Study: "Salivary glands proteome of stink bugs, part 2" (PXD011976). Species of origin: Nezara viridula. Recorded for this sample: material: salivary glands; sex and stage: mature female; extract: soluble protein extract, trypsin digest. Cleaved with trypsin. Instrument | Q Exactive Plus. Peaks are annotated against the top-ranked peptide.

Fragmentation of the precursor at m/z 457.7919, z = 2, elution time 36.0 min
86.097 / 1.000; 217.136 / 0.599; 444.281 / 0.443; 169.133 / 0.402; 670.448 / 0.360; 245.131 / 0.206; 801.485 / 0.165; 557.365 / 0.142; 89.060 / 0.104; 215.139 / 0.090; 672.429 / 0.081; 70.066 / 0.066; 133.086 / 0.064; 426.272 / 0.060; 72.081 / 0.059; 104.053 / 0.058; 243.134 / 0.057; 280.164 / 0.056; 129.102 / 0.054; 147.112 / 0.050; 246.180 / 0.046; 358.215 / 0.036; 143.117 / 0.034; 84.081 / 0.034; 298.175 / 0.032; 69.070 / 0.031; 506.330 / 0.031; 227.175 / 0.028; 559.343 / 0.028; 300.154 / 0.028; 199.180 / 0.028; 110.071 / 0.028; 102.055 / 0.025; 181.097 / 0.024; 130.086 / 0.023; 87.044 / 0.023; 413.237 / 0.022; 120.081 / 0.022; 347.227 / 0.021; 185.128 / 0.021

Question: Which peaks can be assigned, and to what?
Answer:
- immonium P, 70.066
- immonium V, 72.081
- immonium K-NH3, 84.081
- immonium L/I, 86.097
- immonium M, 104.053
- y1-H2O, 129.102
- y1-NH3, 130.086
- y1, 147.112
- IL-CO internal, 199.180
- a2, 217.136
- IL internal, 227.175
- b2, 245.131
- y2, 246.180
- PTV-H2O internal, 280.164
- PTV internal, 298.175
- y3, 347.227
- b3, 358.215
- y4-H2O, 426.272
- y4, 444.281
- y5, 557.365
- y6, 670.448
- y7, 801.485

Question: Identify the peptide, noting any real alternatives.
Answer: IMILPTVK
How sure: very strong